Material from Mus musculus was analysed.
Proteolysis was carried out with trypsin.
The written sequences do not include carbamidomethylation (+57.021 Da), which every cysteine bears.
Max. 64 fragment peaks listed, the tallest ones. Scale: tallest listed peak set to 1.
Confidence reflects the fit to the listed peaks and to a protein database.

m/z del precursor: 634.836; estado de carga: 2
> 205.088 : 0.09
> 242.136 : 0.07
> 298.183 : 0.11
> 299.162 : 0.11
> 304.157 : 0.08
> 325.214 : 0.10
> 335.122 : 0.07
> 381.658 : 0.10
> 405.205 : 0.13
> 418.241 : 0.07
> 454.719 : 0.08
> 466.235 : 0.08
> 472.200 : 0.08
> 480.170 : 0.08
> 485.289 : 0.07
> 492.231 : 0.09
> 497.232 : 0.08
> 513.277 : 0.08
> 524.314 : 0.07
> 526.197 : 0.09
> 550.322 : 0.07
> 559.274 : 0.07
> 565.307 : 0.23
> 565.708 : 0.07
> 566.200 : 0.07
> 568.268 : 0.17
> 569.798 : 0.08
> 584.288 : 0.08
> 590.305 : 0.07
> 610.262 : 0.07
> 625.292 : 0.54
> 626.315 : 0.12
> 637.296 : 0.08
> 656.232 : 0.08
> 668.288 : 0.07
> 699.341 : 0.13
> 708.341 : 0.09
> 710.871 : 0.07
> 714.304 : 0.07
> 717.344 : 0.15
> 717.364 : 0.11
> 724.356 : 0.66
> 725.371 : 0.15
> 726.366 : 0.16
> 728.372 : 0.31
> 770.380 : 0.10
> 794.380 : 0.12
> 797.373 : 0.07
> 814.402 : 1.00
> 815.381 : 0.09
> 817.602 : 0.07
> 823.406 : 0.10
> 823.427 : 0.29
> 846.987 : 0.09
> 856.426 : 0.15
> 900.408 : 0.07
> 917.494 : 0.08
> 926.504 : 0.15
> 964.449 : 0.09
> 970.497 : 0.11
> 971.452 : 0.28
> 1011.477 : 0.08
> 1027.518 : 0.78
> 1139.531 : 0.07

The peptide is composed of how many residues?
12 residues in total.

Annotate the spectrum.
405.205 is y4; 568.268 is y5; 625.292 is y6; 724.356 is y7; 823.427 is y8; 970.497 is y9; 1027.518 is y10; 626.315 is precursor-NH3++

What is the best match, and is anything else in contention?
1. LQGFVVGYNGSK: 99%